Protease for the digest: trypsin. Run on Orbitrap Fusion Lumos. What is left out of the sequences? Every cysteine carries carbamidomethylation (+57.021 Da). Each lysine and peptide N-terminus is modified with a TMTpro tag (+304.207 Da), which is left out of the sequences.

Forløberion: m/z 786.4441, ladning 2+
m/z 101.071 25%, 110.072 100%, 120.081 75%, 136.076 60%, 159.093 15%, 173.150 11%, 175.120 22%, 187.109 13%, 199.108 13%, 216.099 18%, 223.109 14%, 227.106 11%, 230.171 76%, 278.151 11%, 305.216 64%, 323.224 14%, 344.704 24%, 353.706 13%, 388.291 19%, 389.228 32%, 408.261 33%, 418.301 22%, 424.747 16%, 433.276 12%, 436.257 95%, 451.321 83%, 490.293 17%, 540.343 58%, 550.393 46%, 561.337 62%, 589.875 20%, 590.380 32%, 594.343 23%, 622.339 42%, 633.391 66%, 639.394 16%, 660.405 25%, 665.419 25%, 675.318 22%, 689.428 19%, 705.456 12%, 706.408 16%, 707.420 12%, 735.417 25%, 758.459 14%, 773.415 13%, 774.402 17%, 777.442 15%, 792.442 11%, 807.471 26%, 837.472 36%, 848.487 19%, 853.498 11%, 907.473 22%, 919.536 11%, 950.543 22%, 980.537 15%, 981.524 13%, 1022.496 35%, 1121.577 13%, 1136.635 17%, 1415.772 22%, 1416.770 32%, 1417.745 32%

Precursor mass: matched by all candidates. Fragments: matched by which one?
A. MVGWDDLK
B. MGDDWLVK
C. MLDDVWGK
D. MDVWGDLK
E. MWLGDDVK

Best fit: E
The b and y ions that match come to 5 for A, 6 for B, 4 for C, 4 for D and 13 for E.

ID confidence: near certain
Ion assignments: 451.321 y1, 550.393 y2, 665.419 y3, 837.472 y5, 950.543 y6, 1136.635 y7, 436.257 b1, 622.339 b2, 735.417 b3, 792.442 b4, 907.473 b5, 1022.496 b6, 1121.577 b7, 408.261 a1, 594.343 a2, 707.420 a3, 777.442 parent-18^2, 159.093 imm. W, 305.216 tag ion